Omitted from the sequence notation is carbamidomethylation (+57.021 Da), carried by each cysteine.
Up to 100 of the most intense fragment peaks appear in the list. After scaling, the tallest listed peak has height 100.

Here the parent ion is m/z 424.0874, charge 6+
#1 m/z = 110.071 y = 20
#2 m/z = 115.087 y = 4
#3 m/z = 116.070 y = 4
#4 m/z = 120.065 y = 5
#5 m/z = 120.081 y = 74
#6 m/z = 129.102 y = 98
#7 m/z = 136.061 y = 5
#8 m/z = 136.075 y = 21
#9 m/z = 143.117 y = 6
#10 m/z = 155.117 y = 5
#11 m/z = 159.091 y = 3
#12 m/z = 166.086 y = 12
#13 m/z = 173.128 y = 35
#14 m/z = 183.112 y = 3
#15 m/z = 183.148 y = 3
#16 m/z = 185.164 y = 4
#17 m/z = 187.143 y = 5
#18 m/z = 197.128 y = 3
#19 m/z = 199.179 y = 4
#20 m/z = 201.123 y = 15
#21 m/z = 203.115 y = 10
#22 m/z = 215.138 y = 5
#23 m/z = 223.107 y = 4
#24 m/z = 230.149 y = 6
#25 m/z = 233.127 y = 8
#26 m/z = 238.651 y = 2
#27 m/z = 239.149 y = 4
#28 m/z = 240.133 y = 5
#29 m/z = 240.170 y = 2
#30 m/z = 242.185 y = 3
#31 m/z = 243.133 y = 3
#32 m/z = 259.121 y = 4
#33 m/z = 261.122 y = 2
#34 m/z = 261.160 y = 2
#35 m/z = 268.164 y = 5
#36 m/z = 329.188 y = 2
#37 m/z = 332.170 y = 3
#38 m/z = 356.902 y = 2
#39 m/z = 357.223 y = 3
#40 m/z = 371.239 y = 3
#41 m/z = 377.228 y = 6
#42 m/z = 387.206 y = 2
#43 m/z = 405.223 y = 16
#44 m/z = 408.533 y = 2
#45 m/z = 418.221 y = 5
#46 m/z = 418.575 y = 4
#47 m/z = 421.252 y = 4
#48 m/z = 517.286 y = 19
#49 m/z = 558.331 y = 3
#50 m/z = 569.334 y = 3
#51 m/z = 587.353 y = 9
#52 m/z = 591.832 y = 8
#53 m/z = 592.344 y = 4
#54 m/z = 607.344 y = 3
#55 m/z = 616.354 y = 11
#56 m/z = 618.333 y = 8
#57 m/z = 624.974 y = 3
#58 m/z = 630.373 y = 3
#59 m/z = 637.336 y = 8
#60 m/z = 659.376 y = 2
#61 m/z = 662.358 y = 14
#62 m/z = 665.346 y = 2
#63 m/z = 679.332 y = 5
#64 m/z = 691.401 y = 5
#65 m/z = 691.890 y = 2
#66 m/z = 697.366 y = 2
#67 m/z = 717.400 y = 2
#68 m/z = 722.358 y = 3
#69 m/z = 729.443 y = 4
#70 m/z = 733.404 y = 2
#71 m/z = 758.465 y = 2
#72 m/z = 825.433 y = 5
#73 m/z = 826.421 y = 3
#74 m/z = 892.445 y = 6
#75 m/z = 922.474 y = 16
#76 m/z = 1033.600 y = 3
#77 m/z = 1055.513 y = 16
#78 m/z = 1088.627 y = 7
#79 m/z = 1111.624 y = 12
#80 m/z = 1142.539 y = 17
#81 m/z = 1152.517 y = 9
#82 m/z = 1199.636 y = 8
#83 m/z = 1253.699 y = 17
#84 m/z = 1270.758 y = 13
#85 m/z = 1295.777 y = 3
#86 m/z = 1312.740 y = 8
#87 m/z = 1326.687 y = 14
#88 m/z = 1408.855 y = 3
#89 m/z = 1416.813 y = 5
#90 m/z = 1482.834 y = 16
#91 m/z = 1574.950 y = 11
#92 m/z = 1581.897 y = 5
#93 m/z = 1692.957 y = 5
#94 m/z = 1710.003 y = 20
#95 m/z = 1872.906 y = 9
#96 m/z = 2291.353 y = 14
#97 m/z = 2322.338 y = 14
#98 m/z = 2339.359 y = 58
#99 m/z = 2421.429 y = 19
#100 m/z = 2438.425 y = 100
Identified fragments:
- y21+, 2438.425
- immonium F, 120.081
- y20+, 2339.359
- a2+, 173.128
- y15+, 1710.003
- internal VRFN, 517.286
- y21-NH3+, 2421.429
- y11+, 1253.699
- y13+, 1482.834
- b2+, 201.123
- y20-NH3+, 2322.338
- y1+, 166.086
- y9+, 1111.624
- y10++, 591.832
- b5+, 618.333
- internal TK, 230.149
- internal RFN, 418.221
- y15-NH3+, 1692.957
- y12++, 691.401
- y14+, 1581.897
- y11+++, 418.575
- precursor-NH3^6, 421.252
- b3+, 357.223
- b2-H2O+, 183.112
- internal LK, 242.185
- b6+, 717.400
- y5+, 697.366
- y13-NH3++, 733.404
Interpretation: TVRFNVLKVTKAAGTKKQFQKF (confidence 0.99)
Formula: C118H195N33O29
Calculated mass: 2538.4798 Da
Mass error: +0.4 ppm
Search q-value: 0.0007
Measured neutral mass: 2538.481 Da

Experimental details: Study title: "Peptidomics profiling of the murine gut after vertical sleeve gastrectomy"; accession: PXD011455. Origin (species): Mus musculus. Sample conditions: extract: 80% acetonitrile supernatant, HLB solid phase extraction, reduced and alkylated peptides. These peptides were analyzed without prior protease digestion. Data were collected on Q Exactive.